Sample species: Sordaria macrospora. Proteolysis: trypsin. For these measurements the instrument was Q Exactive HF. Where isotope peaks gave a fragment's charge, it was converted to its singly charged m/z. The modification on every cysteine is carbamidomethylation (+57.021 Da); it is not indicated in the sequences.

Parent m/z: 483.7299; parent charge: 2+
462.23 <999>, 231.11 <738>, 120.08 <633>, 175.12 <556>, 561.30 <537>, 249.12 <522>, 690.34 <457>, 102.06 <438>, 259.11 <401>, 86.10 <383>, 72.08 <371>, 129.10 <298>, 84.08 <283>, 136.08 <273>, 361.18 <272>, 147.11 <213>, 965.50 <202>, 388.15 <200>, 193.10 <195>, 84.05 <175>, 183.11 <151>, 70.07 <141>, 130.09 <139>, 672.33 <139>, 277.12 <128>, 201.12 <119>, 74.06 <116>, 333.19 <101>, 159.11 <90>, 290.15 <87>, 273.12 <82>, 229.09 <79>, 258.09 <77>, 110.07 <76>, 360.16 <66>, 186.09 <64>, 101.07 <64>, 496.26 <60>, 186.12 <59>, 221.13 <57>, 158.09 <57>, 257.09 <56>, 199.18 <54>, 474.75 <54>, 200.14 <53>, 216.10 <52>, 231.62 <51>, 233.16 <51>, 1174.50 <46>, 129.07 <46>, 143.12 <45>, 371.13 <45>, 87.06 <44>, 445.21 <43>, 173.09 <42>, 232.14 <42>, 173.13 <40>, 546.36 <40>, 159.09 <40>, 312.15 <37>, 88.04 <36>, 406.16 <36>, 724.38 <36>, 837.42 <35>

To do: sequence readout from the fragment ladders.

Precursor: m/z 483.7299; charge: 2+; neutral mass: 965.445 Da.

Take water plus a proton (19.018) as the start and read the y series from the C-terminus:
y1 175.12: +156.10 = R
y2 290.15: +115.03 = D
y3 361.18: +71.03 = A
y4 462.23: +101.05 = T
y5 561.30: +99.07 = V
y6 690.34: +129.04 = E
y7 837.42: +147.08 = F
Subtract the last y ion from the whole peptide (MH+): 129.03 = E

So the match is EFEVTADR, and its mass works out to 965.445 Da.

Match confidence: confident
What each peak is: {"72.08": "immonium V", "74.06": "immonium T", "84.05": "immonium E-H2O", "88.04": "immonium D", "102.06": "a1", "120.08": "immonium F", "158.09": "y1-NH3", "173.09": "internal TA", "173.13": "internal VT-CO", "175.12": "y1", "183.11": "internal VT-H2O", "201.12": "internal VT", "231.62": "y4^2+", "249.12": "a2", "259.11": "b2-H2O", "273.12": "y2-NH3", "277.12": "b2", "290.15": "y2", "361.18": "y3", "388.15": "b3-H2O", "445.21": "y4-NH3", "462.23": "y4", "561.30": "y5", "672.33": "y6-H2O", "690.34": "y6", "837.42": "y7"}